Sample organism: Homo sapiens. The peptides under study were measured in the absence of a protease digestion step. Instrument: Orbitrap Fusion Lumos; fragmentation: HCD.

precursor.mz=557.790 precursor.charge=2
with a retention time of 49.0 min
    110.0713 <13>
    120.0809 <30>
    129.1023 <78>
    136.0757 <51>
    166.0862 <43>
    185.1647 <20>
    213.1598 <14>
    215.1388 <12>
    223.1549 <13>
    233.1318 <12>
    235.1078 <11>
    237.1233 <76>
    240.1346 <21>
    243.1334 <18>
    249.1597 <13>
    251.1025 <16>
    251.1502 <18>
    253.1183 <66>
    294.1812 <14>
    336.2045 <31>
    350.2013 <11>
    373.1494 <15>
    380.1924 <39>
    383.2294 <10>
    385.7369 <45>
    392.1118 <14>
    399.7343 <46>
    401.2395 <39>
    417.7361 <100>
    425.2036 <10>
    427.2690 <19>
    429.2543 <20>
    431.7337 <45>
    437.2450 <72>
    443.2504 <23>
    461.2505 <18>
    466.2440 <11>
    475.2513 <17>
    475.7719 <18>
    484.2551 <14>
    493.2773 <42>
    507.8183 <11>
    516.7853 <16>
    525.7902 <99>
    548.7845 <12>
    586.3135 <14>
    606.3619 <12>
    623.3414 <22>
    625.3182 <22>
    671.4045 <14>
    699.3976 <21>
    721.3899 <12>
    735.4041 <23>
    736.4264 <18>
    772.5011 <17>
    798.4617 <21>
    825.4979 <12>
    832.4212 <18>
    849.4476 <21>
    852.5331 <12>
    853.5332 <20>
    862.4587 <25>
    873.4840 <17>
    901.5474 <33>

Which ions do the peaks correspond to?
120.0809,Imm-F
136.0757,Imm-Y
166.0862,y_1
235.1078,y_2-H2O
253.1183,y_2
350.2013,b_6²⁺
431.7337,b_7²⁺
466.2440,b_8-H2O²⁺
475.2513,b_8²⁺
525.7902,precursor-CH4SO²⁺
548.7845,precursor-H2O²⁺
586.3135,b_5
671.4045,a_6
699.3976,b_6
798.4617,b_7-CH4SO
862.4587,b_7

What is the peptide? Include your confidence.
GRKPM[Oxidation]LYSF, probability 99%

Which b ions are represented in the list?
b5, b6, b7 and b8.